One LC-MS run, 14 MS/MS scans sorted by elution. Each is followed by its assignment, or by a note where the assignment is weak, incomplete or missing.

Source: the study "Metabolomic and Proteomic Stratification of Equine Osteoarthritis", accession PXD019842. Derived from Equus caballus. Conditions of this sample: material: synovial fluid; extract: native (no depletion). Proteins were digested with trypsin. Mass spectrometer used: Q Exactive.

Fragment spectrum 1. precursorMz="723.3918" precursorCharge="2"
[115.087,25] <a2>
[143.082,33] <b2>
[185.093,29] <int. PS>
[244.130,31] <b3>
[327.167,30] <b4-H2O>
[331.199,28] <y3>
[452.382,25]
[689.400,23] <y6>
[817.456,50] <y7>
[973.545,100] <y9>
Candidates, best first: {"AATTQGVQTTRPSK": 0.90}
Intensity explained: 93%
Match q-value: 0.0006
Cleavage: one end was not made by the enzyme
Residues the ladder does not order: T4-Q5, G6-V7, T9-R11, P12-K14

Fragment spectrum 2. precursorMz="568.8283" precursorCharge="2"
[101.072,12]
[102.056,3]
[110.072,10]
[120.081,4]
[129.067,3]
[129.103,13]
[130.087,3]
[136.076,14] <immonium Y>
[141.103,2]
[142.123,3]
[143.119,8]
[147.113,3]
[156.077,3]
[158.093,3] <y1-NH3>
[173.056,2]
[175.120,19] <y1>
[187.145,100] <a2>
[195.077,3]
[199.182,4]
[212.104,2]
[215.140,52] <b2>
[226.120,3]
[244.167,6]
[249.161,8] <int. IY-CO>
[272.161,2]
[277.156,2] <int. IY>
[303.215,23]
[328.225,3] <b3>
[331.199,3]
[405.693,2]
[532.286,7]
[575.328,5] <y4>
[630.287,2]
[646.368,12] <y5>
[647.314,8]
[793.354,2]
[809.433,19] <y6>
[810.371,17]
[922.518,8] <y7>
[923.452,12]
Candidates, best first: {"TLIYATNK(cam)R": 0.55}

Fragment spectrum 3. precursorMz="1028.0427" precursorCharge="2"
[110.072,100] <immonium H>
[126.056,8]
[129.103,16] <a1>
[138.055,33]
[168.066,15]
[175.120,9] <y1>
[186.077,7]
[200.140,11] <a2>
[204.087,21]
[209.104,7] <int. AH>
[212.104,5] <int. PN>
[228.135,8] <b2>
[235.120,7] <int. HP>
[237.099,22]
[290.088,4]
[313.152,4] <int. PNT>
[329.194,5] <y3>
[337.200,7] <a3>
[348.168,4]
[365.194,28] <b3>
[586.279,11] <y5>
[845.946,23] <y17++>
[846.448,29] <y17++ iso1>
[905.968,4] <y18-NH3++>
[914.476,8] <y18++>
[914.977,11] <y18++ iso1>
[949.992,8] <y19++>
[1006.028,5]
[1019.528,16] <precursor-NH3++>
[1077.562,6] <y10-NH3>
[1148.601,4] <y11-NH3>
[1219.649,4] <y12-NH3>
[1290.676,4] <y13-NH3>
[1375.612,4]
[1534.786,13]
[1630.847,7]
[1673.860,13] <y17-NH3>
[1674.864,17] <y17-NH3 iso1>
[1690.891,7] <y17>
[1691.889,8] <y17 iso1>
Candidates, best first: {"(cam)-VAHPNTAAAAGPVVRPC(cam)PGR": 0.40}

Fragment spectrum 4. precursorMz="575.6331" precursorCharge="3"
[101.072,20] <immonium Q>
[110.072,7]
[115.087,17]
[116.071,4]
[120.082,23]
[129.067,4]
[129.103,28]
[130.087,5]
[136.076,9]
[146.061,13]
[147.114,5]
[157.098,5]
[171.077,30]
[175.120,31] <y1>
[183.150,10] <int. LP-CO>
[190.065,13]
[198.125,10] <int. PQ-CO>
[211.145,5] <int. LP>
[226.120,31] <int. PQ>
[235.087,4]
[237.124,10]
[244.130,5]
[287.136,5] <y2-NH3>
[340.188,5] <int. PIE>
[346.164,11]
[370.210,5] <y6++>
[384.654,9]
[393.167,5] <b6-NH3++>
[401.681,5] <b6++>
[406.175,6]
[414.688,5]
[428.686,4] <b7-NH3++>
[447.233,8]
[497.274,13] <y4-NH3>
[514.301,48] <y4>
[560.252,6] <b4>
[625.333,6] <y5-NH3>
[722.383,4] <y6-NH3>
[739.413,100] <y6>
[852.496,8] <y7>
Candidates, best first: {"C(cam)K(cm)VNNQALPQPIER": 0.35}

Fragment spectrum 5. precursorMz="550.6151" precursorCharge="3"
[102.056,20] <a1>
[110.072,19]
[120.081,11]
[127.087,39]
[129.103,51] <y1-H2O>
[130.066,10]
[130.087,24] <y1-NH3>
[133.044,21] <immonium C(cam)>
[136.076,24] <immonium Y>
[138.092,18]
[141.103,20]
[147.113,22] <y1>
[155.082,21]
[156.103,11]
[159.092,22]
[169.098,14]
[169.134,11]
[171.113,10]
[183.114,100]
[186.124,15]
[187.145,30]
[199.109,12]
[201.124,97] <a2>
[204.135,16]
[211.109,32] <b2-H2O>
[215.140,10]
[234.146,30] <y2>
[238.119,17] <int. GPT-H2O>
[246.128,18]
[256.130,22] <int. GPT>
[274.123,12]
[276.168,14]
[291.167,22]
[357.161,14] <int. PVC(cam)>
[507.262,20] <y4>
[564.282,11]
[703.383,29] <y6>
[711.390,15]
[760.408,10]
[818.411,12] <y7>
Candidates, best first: {"EVGPTYK(cam)DPVC(cam)LSK": 0.25, "(cam)-EVGPTYKDPVC(cam)LSK": 0.10}

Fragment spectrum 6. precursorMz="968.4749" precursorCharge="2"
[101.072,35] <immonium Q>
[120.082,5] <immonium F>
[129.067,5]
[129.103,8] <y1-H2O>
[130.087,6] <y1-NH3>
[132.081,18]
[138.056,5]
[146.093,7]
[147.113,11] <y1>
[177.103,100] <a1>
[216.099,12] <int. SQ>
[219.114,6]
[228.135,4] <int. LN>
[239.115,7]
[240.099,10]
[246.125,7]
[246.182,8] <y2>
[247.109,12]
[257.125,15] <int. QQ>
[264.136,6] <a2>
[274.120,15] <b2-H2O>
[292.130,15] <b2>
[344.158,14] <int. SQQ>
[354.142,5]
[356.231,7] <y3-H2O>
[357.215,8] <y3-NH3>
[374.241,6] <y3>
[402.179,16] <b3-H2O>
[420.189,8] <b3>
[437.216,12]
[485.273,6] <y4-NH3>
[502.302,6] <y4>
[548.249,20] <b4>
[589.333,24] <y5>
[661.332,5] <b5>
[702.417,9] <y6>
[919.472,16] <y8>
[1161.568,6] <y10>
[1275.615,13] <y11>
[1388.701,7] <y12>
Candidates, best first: {"(cam)-FSQQLNNQGC(cam)LSQQVK": 0.70}

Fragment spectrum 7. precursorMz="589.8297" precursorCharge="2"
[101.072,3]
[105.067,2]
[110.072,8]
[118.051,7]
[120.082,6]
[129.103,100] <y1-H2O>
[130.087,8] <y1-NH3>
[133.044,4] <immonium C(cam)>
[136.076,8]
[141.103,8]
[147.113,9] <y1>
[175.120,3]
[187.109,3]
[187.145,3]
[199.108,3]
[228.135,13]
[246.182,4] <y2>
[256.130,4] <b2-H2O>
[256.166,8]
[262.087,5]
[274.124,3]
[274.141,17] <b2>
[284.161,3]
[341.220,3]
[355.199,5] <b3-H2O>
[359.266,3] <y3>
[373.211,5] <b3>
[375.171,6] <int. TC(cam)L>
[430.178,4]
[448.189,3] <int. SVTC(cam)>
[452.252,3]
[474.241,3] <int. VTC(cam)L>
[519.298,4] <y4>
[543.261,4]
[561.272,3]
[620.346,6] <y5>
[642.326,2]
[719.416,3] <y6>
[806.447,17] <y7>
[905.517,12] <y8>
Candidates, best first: {"SK(cm)VSVTC(cam)LVK": 0.70}

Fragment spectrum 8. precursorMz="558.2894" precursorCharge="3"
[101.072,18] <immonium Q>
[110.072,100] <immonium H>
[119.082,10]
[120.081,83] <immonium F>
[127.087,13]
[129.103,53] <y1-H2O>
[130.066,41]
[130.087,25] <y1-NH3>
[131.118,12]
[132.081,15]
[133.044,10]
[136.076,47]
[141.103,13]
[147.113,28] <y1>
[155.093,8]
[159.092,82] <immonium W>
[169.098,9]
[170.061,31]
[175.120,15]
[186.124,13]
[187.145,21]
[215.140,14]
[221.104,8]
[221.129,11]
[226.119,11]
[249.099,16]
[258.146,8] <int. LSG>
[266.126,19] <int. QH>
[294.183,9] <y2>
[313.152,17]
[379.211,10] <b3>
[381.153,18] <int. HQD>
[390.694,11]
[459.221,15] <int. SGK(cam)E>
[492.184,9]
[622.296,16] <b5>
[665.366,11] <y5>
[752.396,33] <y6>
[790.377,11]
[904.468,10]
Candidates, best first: {"IQHQDWLSGK(cam)EFK": 0.45, "IQHQDWLSGKE(cam)FK": 0.25}

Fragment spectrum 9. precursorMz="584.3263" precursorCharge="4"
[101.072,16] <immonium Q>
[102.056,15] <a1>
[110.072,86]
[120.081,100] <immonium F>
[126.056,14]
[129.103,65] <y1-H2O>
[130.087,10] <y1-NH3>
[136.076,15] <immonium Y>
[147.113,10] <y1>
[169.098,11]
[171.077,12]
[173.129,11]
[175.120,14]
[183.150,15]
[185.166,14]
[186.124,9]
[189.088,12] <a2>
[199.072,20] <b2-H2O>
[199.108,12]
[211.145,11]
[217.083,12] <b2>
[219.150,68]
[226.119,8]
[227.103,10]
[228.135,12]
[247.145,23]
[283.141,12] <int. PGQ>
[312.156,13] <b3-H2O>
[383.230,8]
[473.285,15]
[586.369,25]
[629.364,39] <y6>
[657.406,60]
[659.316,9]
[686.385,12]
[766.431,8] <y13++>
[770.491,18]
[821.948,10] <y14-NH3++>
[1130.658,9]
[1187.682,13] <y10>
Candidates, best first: {"ESLVFVQTDKPIYK(cam)PGQTVK": 0.20, "ESLVFVQTDK(cam)PIYKPGQTVK": 0.10, "ESLVFVQTD(cam)KPIYKPGQTVK": 0.05}

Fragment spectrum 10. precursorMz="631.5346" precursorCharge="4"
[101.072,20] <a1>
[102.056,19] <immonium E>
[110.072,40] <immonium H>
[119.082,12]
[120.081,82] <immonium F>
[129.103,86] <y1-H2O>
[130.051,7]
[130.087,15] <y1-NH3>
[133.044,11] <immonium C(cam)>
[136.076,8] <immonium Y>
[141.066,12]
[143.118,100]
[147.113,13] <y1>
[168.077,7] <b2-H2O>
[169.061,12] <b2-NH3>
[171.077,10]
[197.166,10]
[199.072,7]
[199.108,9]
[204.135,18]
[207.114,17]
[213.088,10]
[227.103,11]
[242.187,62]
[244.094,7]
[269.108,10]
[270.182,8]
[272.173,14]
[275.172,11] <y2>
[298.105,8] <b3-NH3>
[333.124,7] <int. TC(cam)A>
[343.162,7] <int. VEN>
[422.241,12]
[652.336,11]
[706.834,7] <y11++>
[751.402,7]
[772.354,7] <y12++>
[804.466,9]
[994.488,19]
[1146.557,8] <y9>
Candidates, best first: {"QGESFTC(cam)AVMHEAVENH(cam)YTQK": 0.25, "QGESFTC(cam)AVMHEAVE(cam)NHYTQK": 0.10}

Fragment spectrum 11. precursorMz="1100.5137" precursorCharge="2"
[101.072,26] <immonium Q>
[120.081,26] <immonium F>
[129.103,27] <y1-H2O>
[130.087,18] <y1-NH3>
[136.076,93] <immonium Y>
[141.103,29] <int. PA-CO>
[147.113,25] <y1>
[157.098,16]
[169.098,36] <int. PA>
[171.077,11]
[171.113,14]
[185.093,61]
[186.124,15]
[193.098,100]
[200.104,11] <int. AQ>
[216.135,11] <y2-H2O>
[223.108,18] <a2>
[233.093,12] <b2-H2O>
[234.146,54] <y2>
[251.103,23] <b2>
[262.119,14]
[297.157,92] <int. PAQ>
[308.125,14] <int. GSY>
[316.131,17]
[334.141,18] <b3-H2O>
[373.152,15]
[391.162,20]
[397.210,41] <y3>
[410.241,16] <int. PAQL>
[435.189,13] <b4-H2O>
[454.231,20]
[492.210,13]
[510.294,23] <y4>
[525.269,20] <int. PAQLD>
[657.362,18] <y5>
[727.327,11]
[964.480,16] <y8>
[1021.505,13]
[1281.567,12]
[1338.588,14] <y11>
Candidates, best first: {"YSTTPAQLDSD(cam)GSYFLYSK": 0.15, "YSTTPAQLD(cam)SDGSYFLYSK": 0.15}

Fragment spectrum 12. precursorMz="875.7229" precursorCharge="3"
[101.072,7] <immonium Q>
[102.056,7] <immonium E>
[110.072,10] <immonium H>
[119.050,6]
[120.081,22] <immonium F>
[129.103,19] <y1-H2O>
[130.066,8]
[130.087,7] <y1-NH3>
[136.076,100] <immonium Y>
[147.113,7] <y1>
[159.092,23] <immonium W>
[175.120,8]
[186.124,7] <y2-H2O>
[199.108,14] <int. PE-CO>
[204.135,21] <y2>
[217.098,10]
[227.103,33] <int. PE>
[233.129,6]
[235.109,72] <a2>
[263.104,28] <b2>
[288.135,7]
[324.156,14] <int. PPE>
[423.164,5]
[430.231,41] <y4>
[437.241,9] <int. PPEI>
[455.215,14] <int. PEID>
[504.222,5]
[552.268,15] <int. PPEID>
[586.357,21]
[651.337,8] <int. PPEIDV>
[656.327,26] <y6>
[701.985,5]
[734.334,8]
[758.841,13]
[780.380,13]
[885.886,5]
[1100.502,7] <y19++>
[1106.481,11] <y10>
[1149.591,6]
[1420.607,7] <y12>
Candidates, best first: {"DFYPPEIDVEWQSN(-nh3)EHPEPEGK": 0.35}

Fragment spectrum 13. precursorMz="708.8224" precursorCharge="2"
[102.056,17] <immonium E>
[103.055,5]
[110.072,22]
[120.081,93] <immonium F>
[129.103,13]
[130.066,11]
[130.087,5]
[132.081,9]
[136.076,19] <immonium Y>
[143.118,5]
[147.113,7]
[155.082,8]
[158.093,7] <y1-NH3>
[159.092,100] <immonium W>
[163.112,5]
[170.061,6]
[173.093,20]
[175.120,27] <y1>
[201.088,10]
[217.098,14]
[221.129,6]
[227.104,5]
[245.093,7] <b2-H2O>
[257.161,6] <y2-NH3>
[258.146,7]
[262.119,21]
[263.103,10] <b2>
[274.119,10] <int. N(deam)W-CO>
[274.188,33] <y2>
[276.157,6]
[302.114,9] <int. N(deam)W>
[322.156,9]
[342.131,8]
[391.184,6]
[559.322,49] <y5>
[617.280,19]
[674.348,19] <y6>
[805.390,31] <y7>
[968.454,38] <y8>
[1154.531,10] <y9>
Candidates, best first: {"FN(deam)WYMDGVEVR": 0.65, "FNWYMDGVEVR isolated at M+1": 0.35}

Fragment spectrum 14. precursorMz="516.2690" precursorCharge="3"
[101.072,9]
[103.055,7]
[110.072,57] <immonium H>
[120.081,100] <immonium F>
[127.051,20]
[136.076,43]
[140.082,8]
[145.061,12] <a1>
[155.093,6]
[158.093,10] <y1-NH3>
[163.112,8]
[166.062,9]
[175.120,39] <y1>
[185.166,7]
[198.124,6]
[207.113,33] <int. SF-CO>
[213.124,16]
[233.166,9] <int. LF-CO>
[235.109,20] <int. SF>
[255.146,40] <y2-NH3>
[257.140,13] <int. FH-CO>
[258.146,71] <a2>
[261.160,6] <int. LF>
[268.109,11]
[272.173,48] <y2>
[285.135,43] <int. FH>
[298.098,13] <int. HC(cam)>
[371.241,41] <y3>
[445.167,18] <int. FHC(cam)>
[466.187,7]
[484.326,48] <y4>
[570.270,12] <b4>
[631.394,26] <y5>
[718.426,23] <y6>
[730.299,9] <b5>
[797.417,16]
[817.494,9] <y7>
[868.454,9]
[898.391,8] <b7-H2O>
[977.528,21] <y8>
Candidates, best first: {"(cam)-DLFHC(cam)VSFIVPR": 0.40, "DLFH(cam)C(cam)VSFIVPR": 0.25, "D(cam)LFHC(cam)VSFIVPR": 0.05}